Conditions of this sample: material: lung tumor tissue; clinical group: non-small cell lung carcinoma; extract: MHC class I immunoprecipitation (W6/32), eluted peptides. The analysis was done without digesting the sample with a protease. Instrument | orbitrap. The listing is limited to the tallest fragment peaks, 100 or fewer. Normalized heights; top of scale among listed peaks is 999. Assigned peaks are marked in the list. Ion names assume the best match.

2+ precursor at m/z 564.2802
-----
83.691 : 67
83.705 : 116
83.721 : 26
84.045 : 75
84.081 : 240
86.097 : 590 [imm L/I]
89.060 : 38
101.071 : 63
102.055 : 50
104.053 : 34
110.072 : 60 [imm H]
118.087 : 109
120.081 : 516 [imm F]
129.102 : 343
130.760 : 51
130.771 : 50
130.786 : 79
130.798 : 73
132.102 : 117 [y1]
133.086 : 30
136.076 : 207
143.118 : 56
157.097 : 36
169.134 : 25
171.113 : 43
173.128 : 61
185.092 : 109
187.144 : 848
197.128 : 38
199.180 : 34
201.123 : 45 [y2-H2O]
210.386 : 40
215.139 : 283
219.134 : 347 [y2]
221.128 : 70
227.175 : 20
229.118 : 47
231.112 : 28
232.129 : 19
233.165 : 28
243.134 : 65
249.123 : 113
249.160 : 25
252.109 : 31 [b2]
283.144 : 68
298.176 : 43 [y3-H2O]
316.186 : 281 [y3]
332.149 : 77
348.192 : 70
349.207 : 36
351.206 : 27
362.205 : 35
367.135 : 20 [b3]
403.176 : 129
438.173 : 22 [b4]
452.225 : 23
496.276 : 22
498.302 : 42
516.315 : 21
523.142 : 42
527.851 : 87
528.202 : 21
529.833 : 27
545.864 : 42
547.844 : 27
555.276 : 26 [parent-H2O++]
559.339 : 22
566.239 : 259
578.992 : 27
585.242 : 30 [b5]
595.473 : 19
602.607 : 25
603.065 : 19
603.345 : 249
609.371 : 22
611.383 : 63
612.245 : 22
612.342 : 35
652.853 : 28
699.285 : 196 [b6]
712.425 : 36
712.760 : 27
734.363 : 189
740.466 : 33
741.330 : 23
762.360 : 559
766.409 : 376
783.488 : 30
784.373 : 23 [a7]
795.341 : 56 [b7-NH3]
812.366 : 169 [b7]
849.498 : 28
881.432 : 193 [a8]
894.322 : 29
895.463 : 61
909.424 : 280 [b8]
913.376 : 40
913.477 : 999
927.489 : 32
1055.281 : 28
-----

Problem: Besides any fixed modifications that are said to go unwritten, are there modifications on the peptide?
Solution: No.

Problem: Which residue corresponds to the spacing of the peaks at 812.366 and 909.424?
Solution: For a gap of 97.058, the match is proline (P), with residue mass 97.053.

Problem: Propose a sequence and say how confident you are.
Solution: {"NHDAFNIPSL": "99%"}
Looks chimeric with: TIFDRVYTI (2+, m/z 564.31): 215.14 b2, 362.21 b3, 766.41 y6, 895.46 b7, 913.48 y7